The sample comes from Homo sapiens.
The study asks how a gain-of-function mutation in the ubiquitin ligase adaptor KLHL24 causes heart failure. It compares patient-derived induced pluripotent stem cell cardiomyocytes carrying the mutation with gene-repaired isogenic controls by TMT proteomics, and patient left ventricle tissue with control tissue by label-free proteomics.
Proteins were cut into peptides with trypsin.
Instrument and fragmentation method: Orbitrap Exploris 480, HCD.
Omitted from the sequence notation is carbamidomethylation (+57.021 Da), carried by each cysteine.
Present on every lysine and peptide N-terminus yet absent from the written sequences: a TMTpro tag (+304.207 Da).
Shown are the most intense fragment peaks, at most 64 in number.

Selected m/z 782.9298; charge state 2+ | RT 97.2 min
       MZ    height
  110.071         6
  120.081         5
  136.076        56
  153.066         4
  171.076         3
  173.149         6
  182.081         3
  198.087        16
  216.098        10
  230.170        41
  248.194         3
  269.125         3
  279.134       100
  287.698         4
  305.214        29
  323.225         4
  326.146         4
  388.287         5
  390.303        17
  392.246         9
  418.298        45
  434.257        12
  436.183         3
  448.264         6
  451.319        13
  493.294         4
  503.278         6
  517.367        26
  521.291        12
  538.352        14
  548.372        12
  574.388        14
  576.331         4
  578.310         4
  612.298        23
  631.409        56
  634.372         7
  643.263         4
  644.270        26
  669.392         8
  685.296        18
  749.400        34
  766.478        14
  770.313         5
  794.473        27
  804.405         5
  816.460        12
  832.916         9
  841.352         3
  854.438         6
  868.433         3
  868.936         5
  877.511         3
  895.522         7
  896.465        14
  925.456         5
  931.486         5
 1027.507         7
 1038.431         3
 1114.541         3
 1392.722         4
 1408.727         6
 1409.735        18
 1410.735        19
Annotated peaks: 451.319 (y1 +K); 538.352 (y2 +S); 669.392 (y3 +M); 816.460 (y4 +F); 931.486 (y5 +D); 392.246 (b1 +S); 521.291 (b2 +E); 634.372 (b3 +L); 749.400 (b4 +D); 896.465 (b5 +F); 1027.507 (b6 +M); 1114.541 (b7 +S); 578.310 (y7-H2O 2+); 503.278 (b2-H2O); 493.294 (a2); 120.081 (imm F); 305.214 (tag ion)
Possible peptides:
1. SELDFMSK, probability 99%
Modifications: only the fixed ones
Calculated monoisotopic mass: 1563.8464 Da
Precursor error: -0.8 ppm
Bond coverage: 7 of 7
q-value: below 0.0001
Protein: Titin (TTN, Q8WZ42)
Position in protein: 33147-33154
Species: Homo sapiens
Observed mass: 1563.845 Da
Order taken from the database: none